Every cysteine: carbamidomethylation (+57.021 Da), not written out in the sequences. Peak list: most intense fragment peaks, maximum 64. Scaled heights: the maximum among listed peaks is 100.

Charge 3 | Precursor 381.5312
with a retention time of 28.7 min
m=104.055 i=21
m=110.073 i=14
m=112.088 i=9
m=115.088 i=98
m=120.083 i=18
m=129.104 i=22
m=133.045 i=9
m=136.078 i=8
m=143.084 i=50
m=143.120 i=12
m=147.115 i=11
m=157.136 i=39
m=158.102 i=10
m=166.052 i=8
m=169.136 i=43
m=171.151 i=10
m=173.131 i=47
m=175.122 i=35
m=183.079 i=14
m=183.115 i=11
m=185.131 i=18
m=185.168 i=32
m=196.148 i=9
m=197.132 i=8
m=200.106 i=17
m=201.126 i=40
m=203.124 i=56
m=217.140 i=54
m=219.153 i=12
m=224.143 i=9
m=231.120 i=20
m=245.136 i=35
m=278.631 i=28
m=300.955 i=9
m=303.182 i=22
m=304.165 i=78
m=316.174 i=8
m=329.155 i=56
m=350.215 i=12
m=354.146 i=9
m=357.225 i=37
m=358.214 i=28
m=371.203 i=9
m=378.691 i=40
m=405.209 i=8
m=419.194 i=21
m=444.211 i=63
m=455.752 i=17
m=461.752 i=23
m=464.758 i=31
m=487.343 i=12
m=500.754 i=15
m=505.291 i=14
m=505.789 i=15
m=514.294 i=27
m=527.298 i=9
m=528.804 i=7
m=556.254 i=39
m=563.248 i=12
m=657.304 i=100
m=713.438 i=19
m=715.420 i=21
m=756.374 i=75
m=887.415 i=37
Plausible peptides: {"AAIMVTHDER": "high, 99%"}
Formula: C47H79N15O16S; Calculated monoisotopic mass: 1141.5550 Da; Intensity explained: 66%; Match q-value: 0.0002; Source protein: ABC transporter ATP-binding protein (BTBSAS_10224, A0A1D2KCC4); Residues: 194-203; Taxon: Brochothrix thermosphacta; Residues whose order the peaks leave open: none
Labelled peaks: {"y1": 175.122, "y2": 304.165, "y3": 419.194, "y4": 556.254, "y4(2+)": 278.631, "y5": 657.304, "y5(2+)": 329.155, "y6": 756.374, "y6(2+)": 378.691, "y7": 887.415, "y7(2+)": 444.211, "y8(2+)": 500.754, "b2": 143.084, "a2": 115.088, "int AI-28": 157.136, "int VT-28": 173.131, "int VT-18": 183.115, "int AI": 185.131, "int VT": 201.126, "int MV-28": 203.124, "int IM-28": 217.140, "int MV": 231.120, "int IM": 245.136, "int AIM": 316.174, "int THD": 354.146, "imm. M": 104.055, "imm. H": 110.073, "imm. R-17": 112.088}

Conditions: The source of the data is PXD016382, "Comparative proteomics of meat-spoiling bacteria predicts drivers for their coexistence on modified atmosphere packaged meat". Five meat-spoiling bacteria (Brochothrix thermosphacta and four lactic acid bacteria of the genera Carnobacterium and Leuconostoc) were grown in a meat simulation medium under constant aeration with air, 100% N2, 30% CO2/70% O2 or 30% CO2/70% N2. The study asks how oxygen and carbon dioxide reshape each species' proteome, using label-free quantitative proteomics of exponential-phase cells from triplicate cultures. The sample: material: bacterial cells; medium: meat simulation medium; time: exponential growth phase. Digest: trypsin. Data were collected with HCD fragmentation on Q Exactive HF-X.